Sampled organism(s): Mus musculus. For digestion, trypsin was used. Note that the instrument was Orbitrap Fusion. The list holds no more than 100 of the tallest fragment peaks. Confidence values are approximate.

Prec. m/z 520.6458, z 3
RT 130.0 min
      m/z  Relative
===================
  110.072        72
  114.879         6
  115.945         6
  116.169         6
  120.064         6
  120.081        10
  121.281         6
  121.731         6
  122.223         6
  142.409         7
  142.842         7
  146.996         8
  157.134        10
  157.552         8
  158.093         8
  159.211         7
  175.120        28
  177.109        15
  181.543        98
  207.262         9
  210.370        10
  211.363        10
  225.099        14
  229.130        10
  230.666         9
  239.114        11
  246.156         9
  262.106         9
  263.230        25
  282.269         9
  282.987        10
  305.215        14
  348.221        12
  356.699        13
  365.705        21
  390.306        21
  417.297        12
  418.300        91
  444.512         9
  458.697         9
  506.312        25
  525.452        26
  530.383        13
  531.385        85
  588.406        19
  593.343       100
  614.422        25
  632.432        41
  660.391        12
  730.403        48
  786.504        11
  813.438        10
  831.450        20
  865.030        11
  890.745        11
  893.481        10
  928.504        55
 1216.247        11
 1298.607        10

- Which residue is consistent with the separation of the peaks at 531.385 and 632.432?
  The spacing comes out at 101.047. That corresponds to threonine (T), residue mass 101.048.

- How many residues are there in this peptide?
  The peptide has 11 residues.

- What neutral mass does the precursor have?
  That works out to 1558.916 Da: (m/z − 1.00728) × 3.

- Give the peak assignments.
  175.120 y1 +R | 246.156 y2 +A | 506.312 y4 +FL | 593.343 y5 +S | 730.403 y6 +H | 365.705 y6++ | 831.450 y7 +T | 928.504 y8 +P | 418.300 b1 +(tmtpro)-L | 531.385 b2 +L | 632.432 b3 +T | 158.093 y1-NH3 | 229.130 y2-NH3 | 356.699 y6-H2O++ | 813.438 y7-H2O | 614.422 b3-H2O | 390.306 a1 | 225.099 internal-HS | 239.114 internal-TH | 110.072 imm. H | 120.081 imm. F | 305.215 cleaved tag

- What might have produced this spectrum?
  (tmtpro)-LLTPTHSFLAR, near certain

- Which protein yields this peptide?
  Ensconsin (Map7, O88735), residues 229 to 239.

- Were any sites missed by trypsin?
  None were missed.

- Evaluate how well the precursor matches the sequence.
  The theoretical m/z is 520.6458, which gives an error of 0.0 ppm.